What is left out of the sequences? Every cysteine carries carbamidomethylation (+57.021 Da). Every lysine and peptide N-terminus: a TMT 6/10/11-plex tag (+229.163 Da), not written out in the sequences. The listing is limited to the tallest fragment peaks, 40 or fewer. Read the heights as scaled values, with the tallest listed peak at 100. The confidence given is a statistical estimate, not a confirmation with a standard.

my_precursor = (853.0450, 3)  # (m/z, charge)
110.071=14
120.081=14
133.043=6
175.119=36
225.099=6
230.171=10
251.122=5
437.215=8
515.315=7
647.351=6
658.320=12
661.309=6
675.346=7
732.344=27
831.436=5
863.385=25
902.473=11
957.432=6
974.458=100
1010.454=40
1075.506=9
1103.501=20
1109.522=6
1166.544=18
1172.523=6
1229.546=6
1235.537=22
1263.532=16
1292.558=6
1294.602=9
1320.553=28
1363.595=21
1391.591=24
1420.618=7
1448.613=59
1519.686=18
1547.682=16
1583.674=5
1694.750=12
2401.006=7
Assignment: RECPSDECGAGVFMASHFDR
Match probability: 0.99
Other candidates: n/a
Formula: C103[13C]4H162N31[15N]O35S3; Mass error: -0.6 ppm; Share of listed intensity explained: 94%; Bond coverage: 14 of 19; Protein: Ubiquitin-ribosomal protein eS31 fusion protein (RPS27A, P62979); Position in protein: 119-138; Taxon: Homo sapiens
Peak labels:
110.07	H immonium
120.08	F immonium
133.04	C(cam) immonium
175.12	y1
225.10	int(SH)
230.17	whole tag
437.22	y3
515.32	b2
647.35	a3
658.32	b3-17
661.31	y5
675.35	b3
732.34	y6
863.39	y7
957.43	b6-17
974.46	b6
1010.45	y8
1075.51	a7
1103.50	b7
1109.52	y9
1166.54	y10
1235.54	a8
1263.53	b8
1292.56	a9
1294.60	y12
1320.55	b9
1363.60	a10
1391.59	b10
1420.62	a11
1448.61	b11
1519.69	a12
1547.68	b12
1583.67	y14
1694.75	b13

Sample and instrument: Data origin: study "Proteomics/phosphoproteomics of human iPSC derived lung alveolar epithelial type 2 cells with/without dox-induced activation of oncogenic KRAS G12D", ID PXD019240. Species sampled: Homo sapiens. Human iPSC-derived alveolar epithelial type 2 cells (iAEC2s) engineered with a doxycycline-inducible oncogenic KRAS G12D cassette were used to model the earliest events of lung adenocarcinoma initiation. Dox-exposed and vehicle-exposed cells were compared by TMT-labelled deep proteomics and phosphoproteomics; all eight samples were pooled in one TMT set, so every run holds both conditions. Experimental condition: strain: iPSC line with NKX2-1 GFP and SFTPC tdTomato reporters; material: iPSC-derived alveolar epithelial type 2 cells; genotype: doxycycline-inducible KRAS G12D in AAVS1; extract: whole proteome; tmt mix: doxycycline vs vehicle. Protein cleavage by trypsin. The mass spectrometer was Q Exactive HF-X. The software merged each recognised isotope cluster into one peak at charge 1.